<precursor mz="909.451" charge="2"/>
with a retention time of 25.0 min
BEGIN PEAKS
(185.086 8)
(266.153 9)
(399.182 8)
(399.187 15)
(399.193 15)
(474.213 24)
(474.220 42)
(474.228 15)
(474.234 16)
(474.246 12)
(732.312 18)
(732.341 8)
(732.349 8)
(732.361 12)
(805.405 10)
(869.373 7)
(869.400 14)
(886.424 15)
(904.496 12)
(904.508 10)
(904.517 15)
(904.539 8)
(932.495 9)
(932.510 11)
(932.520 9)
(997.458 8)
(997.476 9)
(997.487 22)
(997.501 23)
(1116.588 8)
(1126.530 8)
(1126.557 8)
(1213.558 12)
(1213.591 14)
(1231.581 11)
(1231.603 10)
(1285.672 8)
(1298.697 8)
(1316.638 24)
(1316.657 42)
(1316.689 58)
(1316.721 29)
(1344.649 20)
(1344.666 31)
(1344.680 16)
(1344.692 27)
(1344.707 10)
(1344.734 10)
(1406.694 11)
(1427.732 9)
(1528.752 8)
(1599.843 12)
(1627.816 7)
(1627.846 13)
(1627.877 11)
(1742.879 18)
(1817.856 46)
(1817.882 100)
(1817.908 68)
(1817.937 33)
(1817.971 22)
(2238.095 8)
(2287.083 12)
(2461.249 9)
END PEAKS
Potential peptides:
1. (pyro)-QSVDYRHKFSLPSVDG, 0.98
Calculated mass: 1816.8744 Da
Explained intensity: 33%
Bond coverage: 8 of 15
Measured neutral mass: 1816.887 Da
Order not shown by the fragments: Q1-R6, F9-S10, P12-S13
Fragment annotation: y5+ (474.220) | b6+ (732.341) | b7+ (869.400) | b8+ (997.487) | b10+ (1231.581) | b11+ (1344.666) | b13+ (1528.752) | b14+ (1627.816) | b15+ (1742.879) | y9-NH3+ (932.495) | b9-H2O+ (1126.530) | b10-H2O+ (1213.591) | b14-H2O++ (805.405) | a11+ (1316.689) | a14+ (1599.843) | precursor+ (1817.882)

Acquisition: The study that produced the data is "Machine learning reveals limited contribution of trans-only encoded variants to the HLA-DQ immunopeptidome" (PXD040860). Source species: Homo sapiens. Experimental condition: run type: fraction series; strain: IHW09100; material: HLA-homozygous B lymphoblastoid cells; medium: RPMI with 15% fetal bovine serum and sodium pyruvate; extract: HLA-DQ-bound peptides (SPVL3 antibody affinity eluate); fraction: RP-HPLC fraction 21. Sample preparation did not include digestion with a protease. The instrument was TripleTOF 5600.